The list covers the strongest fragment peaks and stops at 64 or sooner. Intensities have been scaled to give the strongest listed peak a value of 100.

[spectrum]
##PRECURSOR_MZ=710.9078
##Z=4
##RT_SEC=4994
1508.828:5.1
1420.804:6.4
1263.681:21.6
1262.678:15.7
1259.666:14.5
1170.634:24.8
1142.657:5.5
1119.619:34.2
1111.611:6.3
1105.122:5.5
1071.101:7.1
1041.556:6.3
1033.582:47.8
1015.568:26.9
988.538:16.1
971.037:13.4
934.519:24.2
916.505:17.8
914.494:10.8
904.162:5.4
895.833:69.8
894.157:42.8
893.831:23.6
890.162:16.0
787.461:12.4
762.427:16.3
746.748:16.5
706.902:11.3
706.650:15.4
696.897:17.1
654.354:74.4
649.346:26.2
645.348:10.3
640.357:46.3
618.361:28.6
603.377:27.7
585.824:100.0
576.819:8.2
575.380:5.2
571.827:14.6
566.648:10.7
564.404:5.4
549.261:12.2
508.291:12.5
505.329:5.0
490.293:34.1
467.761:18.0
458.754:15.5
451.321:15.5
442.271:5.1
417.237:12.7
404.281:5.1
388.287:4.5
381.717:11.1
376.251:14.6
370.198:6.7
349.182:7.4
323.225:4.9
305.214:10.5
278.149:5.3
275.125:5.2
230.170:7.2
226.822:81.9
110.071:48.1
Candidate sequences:
* [TMTpro]-ANIPSILVNK[TMTpro]GDVIQVAESSR, carrying a sodium ion in place of a proton (+21.982 Da) at an undetermined site | 0.90
From protein: Small ribosomal subunit protein uS4A (rpsD1, Q6MJ35)
Residues: 132-152
Protein's organism: Bdellovibrio bacteriovorus
Interpreted peaks: y18(2+) 1119.619, b2 490.293, b3 603.377, y18(3+) 746.748, y9 988.538, p-NH3(4+) 706.650, b1 376.251, y15(2+) 971.037, b5 787.461, y5 549.261, p-NH3(4+) M+1 706.902, y14(2+) 914.494, intact tag 305.214, y3 349.182, y17(2+) 1071.101, p(2+) 1420.804, a3 575.380

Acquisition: Protease: trypsin. Acquired on Orbitrap Fusion Lumos.